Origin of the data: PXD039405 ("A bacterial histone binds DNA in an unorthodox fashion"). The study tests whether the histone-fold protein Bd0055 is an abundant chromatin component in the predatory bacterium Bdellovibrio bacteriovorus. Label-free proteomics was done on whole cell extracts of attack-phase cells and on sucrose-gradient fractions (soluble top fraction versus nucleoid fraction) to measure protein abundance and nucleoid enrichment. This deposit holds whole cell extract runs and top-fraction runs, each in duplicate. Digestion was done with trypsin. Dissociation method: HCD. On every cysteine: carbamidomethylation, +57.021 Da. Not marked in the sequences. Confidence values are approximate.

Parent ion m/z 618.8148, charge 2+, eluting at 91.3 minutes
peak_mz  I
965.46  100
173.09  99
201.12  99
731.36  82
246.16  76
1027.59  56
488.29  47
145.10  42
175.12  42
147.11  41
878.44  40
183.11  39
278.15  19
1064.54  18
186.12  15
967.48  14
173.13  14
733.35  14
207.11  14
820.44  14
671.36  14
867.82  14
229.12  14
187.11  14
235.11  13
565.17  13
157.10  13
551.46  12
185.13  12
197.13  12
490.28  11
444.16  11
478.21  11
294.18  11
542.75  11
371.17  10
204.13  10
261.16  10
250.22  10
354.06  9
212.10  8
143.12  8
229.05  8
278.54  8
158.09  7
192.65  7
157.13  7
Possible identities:
1. TAVSFLGAEDAR [very strong]
Modifications: none
Monoisotopic mass: 1235.6146 Da
Precursor mass error: +0.3 ppm
Share of listed intensity explained: 47%
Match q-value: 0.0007
Protein: Citrate synthase (B9G79_06715, A0A1Z3N722)
Residues: 112-123
Residues the ladder does not order: T1-A2, L6-D10
Annotation:
ion	m/z
y(1) +R	175.12
y(2) +A	246.16
y(7)	731.36
y(8) +F	878.44
y(9) +S	965.46
y(10) +V	1064.54
b(2) +TA	173.09
y(1)-NH3	158.09
a(2)	145.10
VS internal	187.11
SF-CO internal	207.11
SF internal	235.11